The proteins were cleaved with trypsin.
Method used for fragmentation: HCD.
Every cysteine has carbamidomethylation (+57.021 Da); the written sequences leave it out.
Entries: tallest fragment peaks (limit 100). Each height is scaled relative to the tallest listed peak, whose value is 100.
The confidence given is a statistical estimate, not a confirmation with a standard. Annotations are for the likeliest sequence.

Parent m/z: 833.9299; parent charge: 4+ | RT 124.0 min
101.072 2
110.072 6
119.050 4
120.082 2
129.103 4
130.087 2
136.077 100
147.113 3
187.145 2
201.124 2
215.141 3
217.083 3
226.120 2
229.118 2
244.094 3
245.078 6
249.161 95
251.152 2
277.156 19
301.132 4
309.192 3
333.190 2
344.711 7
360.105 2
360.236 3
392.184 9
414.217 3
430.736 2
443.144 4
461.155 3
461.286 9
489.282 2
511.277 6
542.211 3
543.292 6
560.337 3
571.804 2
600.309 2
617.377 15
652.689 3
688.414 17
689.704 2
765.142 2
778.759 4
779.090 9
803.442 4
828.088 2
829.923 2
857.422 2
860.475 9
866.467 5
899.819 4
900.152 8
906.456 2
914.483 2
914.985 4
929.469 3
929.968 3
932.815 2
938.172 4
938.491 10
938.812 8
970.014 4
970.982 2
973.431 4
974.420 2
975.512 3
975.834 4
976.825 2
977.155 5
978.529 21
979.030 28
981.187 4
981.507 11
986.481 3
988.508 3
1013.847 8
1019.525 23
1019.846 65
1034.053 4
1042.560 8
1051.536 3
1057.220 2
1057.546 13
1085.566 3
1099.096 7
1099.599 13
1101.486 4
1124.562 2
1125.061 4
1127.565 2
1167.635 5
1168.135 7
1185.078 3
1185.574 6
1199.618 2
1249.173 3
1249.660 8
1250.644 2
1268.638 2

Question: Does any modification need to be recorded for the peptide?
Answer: None.

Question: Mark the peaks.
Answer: 147.113: y1 +K, 360.236: y3 +GR, 461.286: y4 +T, 617.377: y6 +GV, 309.192: y6^2, 688.414: y7 +A, 344.711: y7^2, 803.442: y8 +D, 430.736: y9^2 +G, 1085.566: y11 +PQ, 543.292: y11^2, 571.804: y12^2 +G, 1199.618: y13 +G, 600.309: y13^2, 978.529: y20^2, 652.689: y20^3, 1042.560: y21^2 +Q, 1099.096: y22^2 +L, 1167.635: y23^2 +H, 778.759: y23^3, 1249.173: y24^2 +Y, 899.819: y26^3 +TV, 1019.525: y29^3 +DED, 1057.220: y30^3 +L, 277.156: b2 +YL, 392.184: b3 +D, 1124.562: b20^2, 129.103: y1-H2O, 130.087: y1-NH3, 970.014: y20-NH3^2, 1034.053: y21-NH3^2, 249.161: a2, 201.124: internal TV, 217.083: internal DT, 226.120: internal QP, 229.118: internal LD, 244.094: internal GDA, 245.078: internal DE, 251.152: internal HL, 301.132: internal YH, 360.105: internal DED, 414.217: internal YHL, 461.155: internal DEDT, 101.072: Q immonium, 110.072: H immonium, 120.082: F immonium, 136.077: Y immonium, 779.090: y23^3 isotope, 900.152: y26^3 isotope, 979.030: y20^2 isotope, 1099.599: y22^2 isotope, 1125.061: b20^2 isotope, 1168.135: y23^2 isotope

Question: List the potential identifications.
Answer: YLDEDTVYHLQPSGRFVIGGPQGDAGVTGRK
P(correct): 0.99

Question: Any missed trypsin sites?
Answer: It contains 2, located after R15 and R30.

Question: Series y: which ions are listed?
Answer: y1, y3, y4, y6, y7, y8, y9, y11, y12, y13, y20, y21, y22, y23, y24, y26, y29 and y30.

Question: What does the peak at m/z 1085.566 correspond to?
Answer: m/z 1085.566 is y11: the last 11 residues (PQGDAGVTGRK), charge 1+.